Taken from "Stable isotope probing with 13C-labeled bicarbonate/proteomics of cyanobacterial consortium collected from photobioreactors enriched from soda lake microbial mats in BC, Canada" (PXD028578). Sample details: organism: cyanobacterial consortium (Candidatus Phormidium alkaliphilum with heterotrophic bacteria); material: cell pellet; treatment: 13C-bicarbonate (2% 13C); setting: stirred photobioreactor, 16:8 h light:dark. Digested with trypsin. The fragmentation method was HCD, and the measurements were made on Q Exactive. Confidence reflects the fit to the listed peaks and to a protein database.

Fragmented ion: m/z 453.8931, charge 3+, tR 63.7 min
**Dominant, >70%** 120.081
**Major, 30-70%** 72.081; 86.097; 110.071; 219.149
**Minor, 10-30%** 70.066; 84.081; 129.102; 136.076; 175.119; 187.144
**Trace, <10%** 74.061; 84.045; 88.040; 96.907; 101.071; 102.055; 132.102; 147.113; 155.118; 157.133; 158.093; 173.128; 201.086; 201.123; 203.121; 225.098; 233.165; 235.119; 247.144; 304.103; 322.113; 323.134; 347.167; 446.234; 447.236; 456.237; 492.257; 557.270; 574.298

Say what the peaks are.
mz,ion
175.12,y(1)
347.17,y(3)
446.23,y(4)
574.30,y(5)
456.24,y(8)++
557.27,y(10)++
247.14,b(2)
158.09,y(1)-NH3
447.24,y(8)-H2O++
219.15,a(2)
173.13,int(TV-CO)
201.12,int(TV)
225.10,int(SH)
72.08,Imm-V
74.06,Imm-T
84.05,Imm-Q-NH3
88.04,Imm-D
101.07,Imm-Q
110.07,Imm-H
120.08,Imm-F

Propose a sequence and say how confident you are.
1. FVDSHTVQVGDR (confidence 99%)

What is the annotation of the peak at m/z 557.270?
m/z 557.270 is assigned as y(10)++, that is, the last 10 residues (DSHTVQVGDR), charge 2+.

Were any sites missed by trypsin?
No missed sites.

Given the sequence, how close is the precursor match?
The theoretical m/z is 453.8932, which gives an error of -0.3 ppm.

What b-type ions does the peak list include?
b2.